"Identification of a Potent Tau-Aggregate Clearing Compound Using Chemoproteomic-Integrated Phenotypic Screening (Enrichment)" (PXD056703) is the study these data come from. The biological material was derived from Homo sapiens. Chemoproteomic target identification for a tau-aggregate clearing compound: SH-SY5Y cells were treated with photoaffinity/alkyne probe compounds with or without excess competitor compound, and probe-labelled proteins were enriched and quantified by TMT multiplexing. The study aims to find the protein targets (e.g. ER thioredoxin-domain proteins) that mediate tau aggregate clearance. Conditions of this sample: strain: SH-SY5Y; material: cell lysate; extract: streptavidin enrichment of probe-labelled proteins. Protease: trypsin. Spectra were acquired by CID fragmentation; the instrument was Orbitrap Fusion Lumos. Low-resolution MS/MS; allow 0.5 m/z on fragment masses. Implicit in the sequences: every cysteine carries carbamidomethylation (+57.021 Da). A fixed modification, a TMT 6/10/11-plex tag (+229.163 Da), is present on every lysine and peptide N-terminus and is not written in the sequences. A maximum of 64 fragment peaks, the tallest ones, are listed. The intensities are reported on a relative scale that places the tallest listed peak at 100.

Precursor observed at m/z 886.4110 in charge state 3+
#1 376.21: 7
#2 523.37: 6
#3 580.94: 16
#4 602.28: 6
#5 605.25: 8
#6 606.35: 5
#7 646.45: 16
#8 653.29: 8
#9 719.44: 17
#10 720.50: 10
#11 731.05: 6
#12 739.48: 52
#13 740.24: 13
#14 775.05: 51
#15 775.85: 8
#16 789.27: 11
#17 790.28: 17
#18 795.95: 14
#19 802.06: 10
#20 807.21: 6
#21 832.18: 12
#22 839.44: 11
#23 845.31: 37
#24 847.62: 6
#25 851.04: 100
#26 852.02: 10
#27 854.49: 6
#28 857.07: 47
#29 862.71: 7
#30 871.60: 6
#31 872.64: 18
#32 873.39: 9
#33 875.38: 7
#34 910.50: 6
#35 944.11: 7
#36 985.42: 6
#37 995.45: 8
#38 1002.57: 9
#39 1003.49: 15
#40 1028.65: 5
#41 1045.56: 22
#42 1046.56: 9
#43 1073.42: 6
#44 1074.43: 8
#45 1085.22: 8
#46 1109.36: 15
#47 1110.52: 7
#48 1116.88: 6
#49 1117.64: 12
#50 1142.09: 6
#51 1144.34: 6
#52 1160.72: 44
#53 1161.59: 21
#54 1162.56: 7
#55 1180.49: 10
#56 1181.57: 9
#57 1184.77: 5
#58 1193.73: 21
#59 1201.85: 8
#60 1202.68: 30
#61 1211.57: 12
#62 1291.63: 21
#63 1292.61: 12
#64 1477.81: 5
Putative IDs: {"VYINYYDMN(deam)AANVGWNNSTFA": "75%", "VYIN(deam)YYDMNAANVGWNNSTFA": "10%"}
Source protein: Macrophage migration inhibitory factor (MIF, P14174)
Species: Homo sapiens
Fragment matches, assuming the first:
m/z 580.94: b7^2+
m/z 605.25: b3
m/z 646.45: b8^2+
m/z 653.29: y6
m/z 719.44: b4
m/z 720.50: b4 isotope
m/z 739.48: b10^2+
m/z 775.05: b11^2+
m/z 832.18: b12^2+
m/z 839.44: y7
m/z 854.49: a5
m/z 872.64: b13-18^2+
m/z 995.45: y9
m/z 1045.56: b6
m/z 1046.56: b6 isotope
m/z 1074.43: y19-18^2+
m/z 1109.36: y10
m/z 1110.52: y10 isotope
m/z 1160.72: b18^2+
m/z 1180.49: y11
m/z 1181.57: y11 isotope
m/z 1291.63: b8
m/z 1292.61: b8 isotope
m/z 1477.81: b10